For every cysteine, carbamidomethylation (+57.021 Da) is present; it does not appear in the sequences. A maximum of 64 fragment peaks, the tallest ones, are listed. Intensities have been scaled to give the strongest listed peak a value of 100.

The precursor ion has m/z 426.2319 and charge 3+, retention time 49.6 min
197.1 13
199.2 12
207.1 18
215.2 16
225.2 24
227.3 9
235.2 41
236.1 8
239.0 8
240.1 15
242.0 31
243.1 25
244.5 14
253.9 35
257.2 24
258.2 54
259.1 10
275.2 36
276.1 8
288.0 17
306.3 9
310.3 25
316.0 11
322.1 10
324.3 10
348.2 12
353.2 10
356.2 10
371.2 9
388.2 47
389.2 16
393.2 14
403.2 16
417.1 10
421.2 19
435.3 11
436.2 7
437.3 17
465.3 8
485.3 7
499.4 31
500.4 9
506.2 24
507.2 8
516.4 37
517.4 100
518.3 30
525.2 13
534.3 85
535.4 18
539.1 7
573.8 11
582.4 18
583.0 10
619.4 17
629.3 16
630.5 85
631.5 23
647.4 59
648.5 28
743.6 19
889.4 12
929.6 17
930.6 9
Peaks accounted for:
- y3, 388.2
- y4, 517.4
- b2, 258.2
- b4, 516.4
- b5, 629.3
- b7, 889.4
- b2-H2O, 240.1
- y3 M+1, 389.2
- y4 M+1, 518.3
Shortlist:
1. EKEELMEKLK (high)
PTMs: none
Intensity explained: 24%
Bonds covered: 5 of 9
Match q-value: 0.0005
Protein: Moesin (Msn, P26041)
Species: Mus musculus
Measured neutral mass: 1275.674 Da

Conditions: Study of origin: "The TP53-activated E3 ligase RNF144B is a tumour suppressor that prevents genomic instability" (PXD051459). Material from Mus musculus was analysed. Conditions of this sample: material: oncogene-expressing (E1A, HRas G12V) mouse embryonic fibroblasts; genotype: control shRNA (Renilla); medium: DMEM with 10% FBS. Protease used: trypsin. Fragmentation by HCD; spectra measured on Orbitrap Eclipse. The fragment scans are low resolution (about ±0.5 m/z).